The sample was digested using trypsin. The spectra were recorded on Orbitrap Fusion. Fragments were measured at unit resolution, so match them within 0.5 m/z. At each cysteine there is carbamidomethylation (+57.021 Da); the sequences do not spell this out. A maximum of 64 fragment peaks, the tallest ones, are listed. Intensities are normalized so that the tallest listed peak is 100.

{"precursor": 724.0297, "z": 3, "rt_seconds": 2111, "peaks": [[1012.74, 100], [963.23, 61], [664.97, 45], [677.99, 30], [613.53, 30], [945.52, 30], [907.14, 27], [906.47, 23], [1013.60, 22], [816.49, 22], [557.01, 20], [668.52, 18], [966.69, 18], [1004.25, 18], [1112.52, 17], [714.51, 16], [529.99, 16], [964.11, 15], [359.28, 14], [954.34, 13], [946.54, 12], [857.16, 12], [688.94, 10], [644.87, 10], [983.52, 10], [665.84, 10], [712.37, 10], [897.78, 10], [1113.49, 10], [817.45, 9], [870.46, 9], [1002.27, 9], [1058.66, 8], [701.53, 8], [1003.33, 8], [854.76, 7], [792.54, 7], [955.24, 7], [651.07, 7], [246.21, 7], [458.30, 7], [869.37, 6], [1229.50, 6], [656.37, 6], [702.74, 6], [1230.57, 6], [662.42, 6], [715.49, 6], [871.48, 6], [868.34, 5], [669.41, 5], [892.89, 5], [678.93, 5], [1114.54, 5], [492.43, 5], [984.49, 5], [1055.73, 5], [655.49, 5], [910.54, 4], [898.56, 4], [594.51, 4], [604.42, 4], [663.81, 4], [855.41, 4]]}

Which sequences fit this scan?
EFHPDMIIEIEDNEVIVK [99%]

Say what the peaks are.
y2 = 246.21, y3 = 359.28, y4 = 458.30, b8^2+ = 492.43, y9^2+ = 529.99, b9^2+ = 557.01, y10^2+ = 594.51, b10-18^2+ = 604.42, b10^2+ = 613.53, y11^2+ = 651.07, b11^2+ = 677.99, y6 = 701.53, b13^2+ = 792.54, y7 = 816.49, y7 iso1 = 817.45, b14^2+ = 857.16, b7 = 870.46, b7 iso1 = 871.48, b15^2+ = 906.47, y8 = 945.52, y8 iso1 = 946.54, b16^2+ = 963.23, b8 = 983.52, b8 iso1 = 984.49, b17^2+ = 1012.74, y9 = 1058.66, b9 = 1112.52, b9 iso1 = 1113.49